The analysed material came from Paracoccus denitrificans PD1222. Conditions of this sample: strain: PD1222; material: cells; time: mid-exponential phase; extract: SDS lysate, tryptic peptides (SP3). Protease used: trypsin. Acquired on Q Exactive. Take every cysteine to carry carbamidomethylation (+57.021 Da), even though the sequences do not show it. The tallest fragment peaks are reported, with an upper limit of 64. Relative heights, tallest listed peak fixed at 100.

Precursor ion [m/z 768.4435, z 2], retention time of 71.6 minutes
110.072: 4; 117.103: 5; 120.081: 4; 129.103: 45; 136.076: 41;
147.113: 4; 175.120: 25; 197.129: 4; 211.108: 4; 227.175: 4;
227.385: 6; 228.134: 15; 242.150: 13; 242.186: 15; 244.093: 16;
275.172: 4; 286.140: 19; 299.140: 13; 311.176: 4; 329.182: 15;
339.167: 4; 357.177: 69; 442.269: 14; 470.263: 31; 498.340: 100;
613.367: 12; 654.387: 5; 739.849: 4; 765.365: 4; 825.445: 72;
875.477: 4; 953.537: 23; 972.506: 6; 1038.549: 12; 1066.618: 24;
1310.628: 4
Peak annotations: {"175.120": "y1", "498.340": "y4", "613.367": "y5", "825.445": "y7", "953.537": "y8", "1066.618": "y9", "654.387": "y12++", "286.140": "b3", "357.177": "b4", "470.263": "b5", "1038.549": "b10", "211.108": "b2-H2O", "339.167": "b4-H2O", "329.182": "a4", "442.269": "a5", "227.175": "internal IL", "242.150": "internal GAI", "242.186": "internal LK", "244.093": "internal DGA"}
Putative peptide: IDGAILKPDDPLLR (confidence 99%)
Elemental formula: C69H118N18O21; Intensity explained: 74%; Cleavages seen: 9 of 13; Source protein: Precorrin-3B synthase (Pden_2533, A1B526); Organism: Paracoccus denitrificans; Observed mass: 1534.872 Da; Residues the ladder does not order: I1-D2, P8-D9, P11-L13